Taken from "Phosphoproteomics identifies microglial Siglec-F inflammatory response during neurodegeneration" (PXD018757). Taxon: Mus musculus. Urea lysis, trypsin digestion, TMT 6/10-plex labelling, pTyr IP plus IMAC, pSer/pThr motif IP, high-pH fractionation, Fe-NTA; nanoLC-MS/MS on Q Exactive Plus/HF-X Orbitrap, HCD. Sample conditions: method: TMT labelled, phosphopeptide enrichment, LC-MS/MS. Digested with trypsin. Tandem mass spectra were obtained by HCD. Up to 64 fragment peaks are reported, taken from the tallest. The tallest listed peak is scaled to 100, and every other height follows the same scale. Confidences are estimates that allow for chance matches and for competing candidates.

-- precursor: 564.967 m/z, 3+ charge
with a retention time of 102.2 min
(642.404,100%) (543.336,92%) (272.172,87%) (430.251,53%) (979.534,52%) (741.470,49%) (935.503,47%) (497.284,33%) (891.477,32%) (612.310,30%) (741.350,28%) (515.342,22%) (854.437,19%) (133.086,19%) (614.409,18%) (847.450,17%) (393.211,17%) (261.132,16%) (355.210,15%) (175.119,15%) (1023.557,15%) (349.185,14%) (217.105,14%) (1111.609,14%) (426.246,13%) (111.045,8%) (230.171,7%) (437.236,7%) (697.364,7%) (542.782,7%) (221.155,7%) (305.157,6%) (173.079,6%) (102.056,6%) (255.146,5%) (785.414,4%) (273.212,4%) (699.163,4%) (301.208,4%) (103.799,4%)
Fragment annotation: 175.12 y1, 272.17 y2, 301.21 b1, 430.25 b2, 543.34 b3, 642.40 b4, 741.47 b5, 255.15 y2-NH3, 355.21 y3-H3PO4, 426.25 y4-H3PO4, 497.28 y5-H3PO4, 612.31 y6-H3PO4, 741.35 y7-H3PO4, 854.44 y8-H3PO4, 273.21 a1, 515.34 a3, 614.41 a4, 102.06 immonium E, 230.17 intact tag
Assignment: (+229.16)-AELVVIEDAAT(+79.97)PR, very strong
Mods: a TMT 6/10/11-plex tag on the N-terminus and phosphorylation on T11 | Elemental formula: C68[13C]4H123N17[15N]O26P | Intensity explained: 66% | Backbone bonds with an ion: 7 of 12 | Organism: Mus musculus | Order not shown by the fragments: I6-T11